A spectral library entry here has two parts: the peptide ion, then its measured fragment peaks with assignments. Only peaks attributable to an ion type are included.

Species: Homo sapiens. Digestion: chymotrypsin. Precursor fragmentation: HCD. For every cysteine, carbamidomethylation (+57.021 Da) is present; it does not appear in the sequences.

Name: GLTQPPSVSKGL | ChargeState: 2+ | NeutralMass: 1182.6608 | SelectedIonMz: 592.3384
• 143.118 — 15 "a2"
• 171.113 — 15 "b2"
• 212.103 — 4 "TQ-H2O internal"
• 216.134 — 4 "SK internal"
• 230.113 — 21 "TQ internal"
• 254.150 — 8 "b3-H2O"
• 272.160 — 8 "b3"
• 282.144 — 2 "PPS internal"
• 317.218 — 3 "y3"
• 344.206 — 2 "y7²⁺"
• 381.213 — 3 "PPSV internal"
• 382.208 — 13 "b4-H2O"
• 392.732 — 11 "y8²⁺"
• 404.251 — 5 "y4"
• 468.246 — 4 "PPSVS internal"
• 499.287 — 4 "PSVSK internal"
• 590.351 — 2 "y6"
• 596.340 — 12 "PPSVSK internal"
• 687.403 — 14 "y7"
• 766.444 — 3 "y8-H2O"
• 784.456 — 100 "y8"
• 895.491 — 5 "y9-NH3"
• 1013.562 — 2 "y10"
$$$$
Probability correct: 0.99

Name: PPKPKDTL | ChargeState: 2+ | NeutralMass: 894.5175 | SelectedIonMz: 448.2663
• 132.102 — 8 "y1"
• 167.118 — 3 "a2"
• 189.087 — 4 "DT-CO internal"
• 195.113 — 4 "b2"
• 215.139 — 2 "y2-H2O"
• 217.082 — 5 "DT internal"
• 226.155 — 47 "PK internal"
• 233.150 — 12 "y2"
• 323.190 — 4 "b6-H2O²⁺"
• 323.208 — 9 "b3"
• 330.166 — 2 "y3-H2O"
• 332.195 — 3 "b6²⁺"
• 341.182 — 12 "PKD internal"
• 351.214 — 2 "y6²⁺"
• 373.714 — 5 "b7-H2O²⁺"
• 382.719 — 14 "b7²⁺"
• 390.734 — 4 "y7-H2O²⁺"
• 399.740 — 25 "y7²⁺"
• 439.261 — 10 "p-H2O²⁺"
• 442.230 — 10 "PKDT internal"
• 451.303 — 2 "PKPK internal"
• 476.272 — 6 "y4"
• 548.356 — 7 "b5"
• 555.314 — 15 "y5-H2O"
• 566.330 — 7 "PKPKD internal"
• 573.324 — 100 "y5"
• 663.382 — 11 "b6"
• 667.377 — 15 "PKPKDT internal"
• 683.408 — 4 "y6-H2O"
• 701.419 — 17 "y6"
• 746.420 — 2 "b7-H2O"
• 764.430 — 4 "b7"
• 780.462 — 11 "y7-H2O"
• 798.472 — 50 "y7"
$$$$
Probability correct: 0.99